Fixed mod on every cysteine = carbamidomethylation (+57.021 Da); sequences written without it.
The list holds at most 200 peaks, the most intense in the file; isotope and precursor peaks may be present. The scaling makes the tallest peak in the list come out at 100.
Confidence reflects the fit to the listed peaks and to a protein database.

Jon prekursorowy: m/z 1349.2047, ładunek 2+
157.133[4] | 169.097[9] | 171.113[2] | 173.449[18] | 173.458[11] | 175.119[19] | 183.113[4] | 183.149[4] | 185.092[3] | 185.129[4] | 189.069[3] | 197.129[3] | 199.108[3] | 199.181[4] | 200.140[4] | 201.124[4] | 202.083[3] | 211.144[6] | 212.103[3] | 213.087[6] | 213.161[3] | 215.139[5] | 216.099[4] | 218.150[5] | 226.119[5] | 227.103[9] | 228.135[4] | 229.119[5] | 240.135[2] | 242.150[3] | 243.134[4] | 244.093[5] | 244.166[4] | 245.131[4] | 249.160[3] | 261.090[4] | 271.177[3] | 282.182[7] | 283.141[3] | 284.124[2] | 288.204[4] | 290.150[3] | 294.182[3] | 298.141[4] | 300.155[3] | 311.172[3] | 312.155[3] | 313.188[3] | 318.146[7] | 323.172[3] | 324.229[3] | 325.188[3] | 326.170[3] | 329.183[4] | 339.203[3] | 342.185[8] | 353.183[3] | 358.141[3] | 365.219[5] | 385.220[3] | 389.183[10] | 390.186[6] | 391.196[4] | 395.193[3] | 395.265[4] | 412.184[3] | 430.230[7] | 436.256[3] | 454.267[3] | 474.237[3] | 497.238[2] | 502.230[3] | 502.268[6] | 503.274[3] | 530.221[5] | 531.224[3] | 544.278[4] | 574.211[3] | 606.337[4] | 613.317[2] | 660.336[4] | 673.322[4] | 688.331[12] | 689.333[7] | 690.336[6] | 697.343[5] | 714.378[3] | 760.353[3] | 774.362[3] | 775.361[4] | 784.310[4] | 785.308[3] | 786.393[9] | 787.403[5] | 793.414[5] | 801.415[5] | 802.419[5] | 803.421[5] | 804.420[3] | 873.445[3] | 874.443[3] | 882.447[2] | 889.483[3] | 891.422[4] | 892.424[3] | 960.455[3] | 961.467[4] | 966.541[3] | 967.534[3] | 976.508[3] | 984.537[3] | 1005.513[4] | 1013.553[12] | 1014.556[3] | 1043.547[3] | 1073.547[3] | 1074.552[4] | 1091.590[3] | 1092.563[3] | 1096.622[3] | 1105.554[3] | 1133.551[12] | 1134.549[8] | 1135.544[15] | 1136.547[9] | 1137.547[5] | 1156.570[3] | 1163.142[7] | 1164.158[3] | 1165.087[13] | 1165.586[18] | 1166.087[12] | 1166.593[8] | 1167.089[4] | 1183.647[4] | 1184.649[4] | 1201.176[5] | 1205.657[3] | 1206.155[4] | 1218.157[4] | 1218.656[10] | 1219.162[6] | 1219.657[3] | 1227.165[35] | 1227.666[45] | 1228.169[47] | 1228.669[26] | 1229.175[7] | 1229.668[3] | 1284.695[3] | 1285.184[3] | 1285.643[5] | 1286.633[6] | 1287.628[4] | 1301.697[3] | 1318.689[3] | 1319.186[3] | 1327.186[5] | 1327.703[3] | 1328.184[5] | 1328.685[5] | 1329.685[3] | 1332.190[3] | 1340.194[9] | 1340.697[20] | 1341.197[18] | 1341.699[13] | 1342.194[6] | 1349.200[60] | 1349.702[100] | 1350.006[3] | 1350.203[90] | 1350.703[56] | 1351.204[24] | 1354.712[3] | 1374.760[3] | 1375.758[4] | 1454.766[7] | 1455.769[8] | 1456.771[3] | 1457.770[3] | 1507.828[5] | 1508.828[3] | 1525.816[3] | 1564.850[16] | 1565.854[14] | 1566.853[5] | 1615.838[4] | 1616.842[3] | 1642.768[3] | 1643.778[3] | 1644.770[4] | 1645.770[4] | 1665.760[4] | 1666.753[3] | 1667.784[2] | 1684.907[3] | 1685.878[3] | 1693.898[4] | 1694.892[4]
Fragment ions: y1 at 175.119, y2 at 288.204, y5 at 606.337, y9 at 1096.622, y10 at 1183.647, y13 at 1507.828, y14 at 1564.850, y15 at 1693.898, y21(2+) at 1227.165, b4 at 530.221, b7 at 891.422, b9 at 1133.551, y2-NH3 at 271.177, y3-NH3 at 385.220, y21-H2O(2+) at 1218.157, y21-NH3(2+) at 1218.656, a4 at 502.230, a9 at 1105.554, precursor-H2O(2+) at 1340.194, precursor-NH3(2+) at 1340.697, precursor(2+) at 1349.200, int. GPQ at 283.141, int. EGP at 284.124, int. LEG at 300.155, int. PQV at 325.188, int. EGPQ at 412.184, b4 M+1 at 531.224, b7 M+1 at 892.424, b9 M+1 at 1134.549, y10 M+1 at 1184.649, y21-NH3(2+) M+1 at 1219.162, y21-NH3(2+) M+2 at 1219.657, y21(2+) M+1 at 1227.666, y21(2+) M+2 at 1228.169, y21(2+) M+3 at 1228.669, precursor-NH3(2+) M+1 at 1341.197, precursor-NH3(2+) M+2 at 1341.699, precursor-NH3(2+) M+3 at 1342.194, precursor(2+) M+1 at 1349.702, precursor(2+) M+2 at 1350.203, precursor(2+) M+3 at 1350.703, y13 M+1 at 1508.828, y14 M+1 at 1565.854, y14 M+2 at 1566.853, y15 M+1 at 1694.892
Proposed peptide: EDERFTLLEGPQVSITYLGFNLR (prob. 90%)
Modified residues: none
Calculated monoisotopic mass: 2696.3810 Da
Mass error: +5.1 ppm
Backbone bonds with an ion: 11 of 22
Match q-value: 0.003
Protein's organism: Fusobacterium nucleatum
Neutral mass: 2696.395 Da
Residues whose order the peaks leave open: E1-D2, E3-R4, F5-L7, P11-V13, I15-L18, G19-N21
Likely co-fragmented peptide: EVSNENEMLVPGYALGEIPAITAPEMPDLSVTENPDAK (3+), giving y2 at 218.150, b2 at 229.119, y4 at 430.230, y7 at 774.362, y10 at 1073.547, y15 at 1642.768

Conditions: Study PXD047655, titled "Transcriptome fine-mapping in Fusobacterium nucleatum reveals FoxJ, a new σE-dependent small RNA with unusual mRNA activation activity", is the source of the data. In terms of species, the sample is from Fusobacterium nucleatum subsp. nucleatum ATCC 23726. Experimental condition: strain: ATCC 23726; material: cells; genome: NZ_CP028109.1. Digested with trypsin. Instrument and fragmentation method: Orbitrap Fusion, HCD.